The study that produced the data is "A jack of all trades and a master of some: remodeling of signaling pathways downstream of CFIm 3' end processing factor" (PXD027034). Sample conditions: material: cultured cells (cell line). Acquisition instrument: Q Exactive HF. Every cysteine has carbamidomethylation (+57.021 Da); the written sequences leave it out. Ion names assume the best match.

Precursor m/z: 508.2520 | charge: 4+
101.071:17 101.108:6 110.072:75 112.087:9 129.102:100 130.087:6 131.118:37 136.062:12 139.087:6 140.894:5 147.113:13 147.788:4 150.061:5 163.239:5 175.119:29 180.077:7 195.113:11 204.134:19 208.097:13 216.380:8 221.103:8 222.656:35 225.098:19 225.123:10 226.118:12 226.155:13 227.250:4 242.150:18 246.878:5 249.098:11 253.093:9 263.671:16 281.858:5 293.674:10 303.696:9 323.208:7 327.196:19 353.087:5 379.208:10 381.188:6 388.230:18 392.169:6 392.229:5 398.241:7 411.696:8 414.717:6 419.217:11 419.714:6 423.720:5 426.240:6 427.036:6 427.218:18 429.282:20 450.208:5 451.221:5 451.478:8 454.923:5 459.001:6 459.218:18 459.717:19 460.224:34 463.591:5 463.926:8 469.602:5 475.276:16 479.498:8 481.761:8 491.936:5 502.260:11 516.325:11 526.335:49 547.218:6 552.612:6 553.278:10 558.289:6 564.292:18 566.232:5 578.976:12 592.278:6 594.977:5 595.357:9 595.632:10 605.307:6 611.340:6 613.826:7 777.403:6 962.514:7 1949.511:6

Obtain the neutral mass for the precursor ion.
Subtract 1.00728 from the m/z and multiply the result by 4: 2028.979 Da.

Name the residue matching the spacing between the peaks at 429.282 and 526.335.
Measured gap 97.053 versus residue mass 97.053: a match to proline (P).

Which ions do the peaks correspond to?
147.11	y1
204.13	y2
429.28	y4
526.34	y5
263.67	y5(2+)
242.15	b2
379.21	b3
605.31	b11(2+)
129.10	y1-H2O
130.09	y1-NH3
595.36	y6-H3PO4
426.24	y8-H3PO4(2+)
611.34	y11-H3PO4(2+)
777.40	y15-H3PO4(2+)
225.12	b2-NH3
592.28	b6-H2O
323.21	internal-PPK
101.07	Imm-Q
101.11	Imm-K
110.07	Imm-H

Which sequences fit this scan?
  LQHSGSTNKQQQS(ph)PPKGK (very high)

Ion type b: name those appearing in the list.
b2, b3 and b11.